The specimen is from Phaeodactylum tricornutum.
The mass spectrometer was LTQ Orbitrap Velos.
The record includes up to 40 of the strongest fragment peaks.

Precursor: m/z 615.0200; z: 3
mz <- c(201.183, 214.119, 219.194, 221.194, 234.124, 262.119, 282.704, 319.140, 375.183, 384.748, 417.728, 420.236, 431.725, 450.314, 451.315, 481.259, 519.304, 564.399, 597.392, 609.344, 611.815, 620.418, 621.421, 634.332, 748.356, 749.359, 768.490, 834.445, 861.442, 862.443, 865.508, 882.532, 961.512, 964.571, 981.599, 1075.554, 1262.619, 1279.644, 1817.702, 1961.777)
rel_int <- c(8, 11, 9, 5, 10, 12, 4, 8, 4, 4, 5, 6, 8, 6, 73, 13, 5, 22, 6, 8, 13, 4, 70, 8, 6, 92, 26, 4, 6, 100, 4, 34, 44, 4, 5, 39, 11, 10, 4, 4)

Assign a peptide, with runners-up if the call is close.
- [iTRAQ8plex]-DVDDIVNFGIK[iTRAQ8plex]: 99%

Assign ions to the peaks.
451.315 [y(1)+], 564.399 [y(2)+], 282.704 [y(2)++], 621.421 [y(3)+], 768.490 [y(4)+], 384.748 [y(4)++], 882.532 [y(5)+], 981.599 [y(6)+], 420.236 [b(1)+], 519.304 [b(2)+], 634.332 [b(3)+], 749.359 [b(4)+], 862.443 [b(5)+], 961.512 [b(6)+], 1075.554 [b(7)+], 1279.644 [b(9)+], 865.508 [y(5)-NH3+], 964.571 [y(6)-NH3+], 1262.619 [b(9)-NH3+], 834.445 [a(5)+], 609.344 [precursor-NH3+++], 214.119 [internal-VN], 234.124 [internal-NF-CO], 262.119 [internal-NF], 319.140 [internal-NFG]

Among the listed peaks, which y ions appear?
y1, y2, y3, y4, y5 and y6.

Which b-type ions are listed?
b1, b2, b3, b4, b5, b6, b7 and b9.